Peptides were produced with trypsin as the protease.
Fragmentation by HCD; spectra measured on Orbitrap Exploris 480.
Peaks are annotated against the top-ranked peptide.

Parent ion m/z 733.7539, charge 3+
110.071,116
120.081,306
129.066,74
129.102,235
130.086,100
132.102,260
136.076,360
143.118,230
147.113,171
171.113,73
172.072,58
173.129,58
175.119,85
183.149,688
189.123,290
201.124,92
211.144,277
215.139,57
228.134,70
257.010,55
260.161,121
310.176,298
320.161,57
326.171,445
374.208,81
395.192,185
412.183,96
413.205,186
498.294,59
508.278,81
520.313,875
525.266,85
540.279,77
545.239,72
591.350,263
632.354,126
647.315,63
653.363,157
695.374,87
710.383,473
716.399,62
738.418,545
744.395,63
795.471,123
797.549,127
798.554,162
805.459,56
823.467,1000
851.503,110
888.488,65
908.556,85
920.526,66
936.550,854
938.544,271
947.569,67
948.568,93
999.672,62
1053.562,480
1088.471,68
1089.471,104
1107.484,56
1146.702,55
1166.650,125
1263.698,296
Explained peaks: 823.467 -> b8, 520.313 -> y4, 936.550 -> b9, 183.149 -> int IP-28, 738.418 -> y6, 1053.562 -> y9, 710.383 -> b7, 326.171 -> int PID, 136.076 -> imm(Y), 120.081 -> imm(F), 310.176 -> y2, 1263.698 -> y11, 211.144 -> int IP, 938.544 -> y8, 591.350 -> y5, 129.102 -> y1-18, 143.118 -> int IG-28, 413.205 -> int PIDS, 147.113 -> y1, 653.363 -> b6, 632.354 -> y11^2, 1166.650 -> y10, 795.471 -> a8, 851.503 -> y7, 130.086 -> y1-17, 412.183 -> int PDQA, 201.124 -> int SI, 525.266 -> int PDQAI, 908.556 -> a9, 374.208 -> int PIY, 540.279 -> b5, 171.113 -> int IG, 920.526 -> y8-18, 173.129 -> int SI-28, 805.459 -> b8-18
Peptide candidates:
- KPDQAIGIIPIDSIFAPIYK (0.99)
Formula: C105H167N23O28 | Calculated mass: 2198.2351 Da | Bonds covered: 14 of 19 | Observed mass: 2198.240 Da